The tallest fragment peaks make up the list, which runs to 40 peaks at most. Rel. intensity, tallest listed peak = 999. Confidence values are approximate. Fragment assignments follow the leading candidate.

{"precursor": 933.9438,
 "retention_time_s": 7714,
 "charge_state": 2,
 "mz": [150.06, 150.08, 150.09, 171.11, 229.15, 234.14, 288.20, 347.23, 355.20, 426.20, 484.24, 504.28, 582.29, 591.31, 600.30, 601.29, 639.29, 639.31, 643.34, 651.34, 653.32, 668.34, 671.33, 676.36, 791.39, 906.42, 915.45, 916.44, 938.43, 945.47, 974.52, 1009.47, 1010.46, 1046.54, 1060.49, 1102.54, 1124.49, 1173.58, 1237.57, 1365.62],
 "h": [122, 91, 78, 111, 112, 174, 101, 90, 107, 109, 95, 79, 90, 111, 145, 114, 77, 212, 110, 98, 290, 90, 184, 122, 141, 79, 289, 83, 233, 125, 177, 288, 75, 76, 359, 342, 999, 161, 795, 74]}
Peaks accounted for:
mz,ion
234.14,y2
347.23,y3
676.36,y6
791.39,y7
938.43,y8
1009.47,y9
1124.49,y10
1237.57,y11
1365.62,y12
171.11,b2
1060.49,y10-CH4SO
355.20,b4-H2O
484.24,b5-H2O
Call: GLTTEQLDAM(ox)DNSQLSK 0.99
PTMs: oxidation on M10; Error: +2.9 ppm; Matched intensity: 50%; Backbone bonds with an ion: 10 of 16; From protein: Large ribosomal subunit protein uL29 (rpmC, A0A0V8RY59); Precursor neutral mass: 1865.873 Da

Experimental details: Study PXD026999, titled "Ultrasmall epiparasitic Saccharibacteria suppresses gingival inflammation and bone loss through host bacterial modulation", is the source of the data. The sample analysed here came from Schaalia odontolytica. Conditions of this sample: material: cell wall; medium: brain heart infusion (BHI) broth; time: 24 h growth; extract: mutanolysin-released cell wall proteins. The digestion used trypsin. The data come from Orbitrap Fusion.